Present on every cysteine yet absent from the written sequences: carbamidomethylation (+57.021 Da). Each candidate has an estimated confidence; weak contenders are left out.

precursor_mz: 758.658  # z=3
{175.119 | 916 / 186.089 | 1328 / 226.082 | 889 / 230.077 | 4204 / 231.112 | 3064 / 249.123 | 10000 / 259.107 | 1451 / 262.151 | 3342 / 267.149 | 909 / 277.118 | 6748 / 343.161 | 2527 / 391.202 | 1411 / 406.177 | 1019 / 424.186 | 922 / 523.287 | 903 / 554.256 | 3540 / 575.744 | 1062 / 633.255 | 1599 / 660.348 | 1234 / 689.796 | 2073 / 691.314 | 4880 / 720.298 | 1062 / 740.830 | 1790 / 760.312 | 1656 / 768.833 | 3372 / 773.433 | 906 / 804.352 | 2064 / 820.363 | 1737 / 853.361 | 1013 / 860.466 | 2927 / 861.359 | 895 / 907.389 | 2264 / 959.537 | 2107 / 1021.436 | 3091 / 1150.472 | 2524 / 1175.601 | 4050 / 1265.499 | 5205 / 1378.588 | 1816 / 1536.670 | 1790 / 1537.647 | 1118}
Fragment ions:
175.119  y1
262.151  y2
554.256  y4
691.314  y5
820.363  y6
907.389  y7
1021.436  y8
1150.472  y9
575.744  y9²⁺
1265.499  y10
633.255  y10²⁺
1378.588  y11
689.796  y11²⁺
1536.670  y13
768.833  y13²⁺
804.352  y14²⁺
277.118  b2
424.186  b3
760.312  y13-NH3²⁺
259.107  b2-H2O
406.177  b3-H2O
720.298  b6-H2O
249.123  a2
186.089  int(NA)
Candidate: EFFENAGTLDENSEHYESR
Match probability: 99%
Molecular formula: C97H136N26O38
Source protein: Uncharacterized protein (B9G79_14230, A0A1Z3NB03)
Location: 30-48
Organism: Bdellovibrio bacteriovorus
Precursor neutral mass: 2272.952 Da
Stretches of unproven order: E1-F2, E4-N5, G7-T8, Y16-E17
Probably co-isolated: NDLSEVSLHTFAGK (2+, m/z 759.38): b2 230.077, b3 343.161, y5 523.287, y6 660.348, y7 773.433, y8 860.466, y11 1175.601

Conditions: Conditions of this sample: organism: Bdellovibrio bacteriovorus; material: cells; extract: whole cell extract; method: Q Exactive, HCD, 120 min gradient. The proteins were cleaved with trypsin. Fragmentation mode: HCD.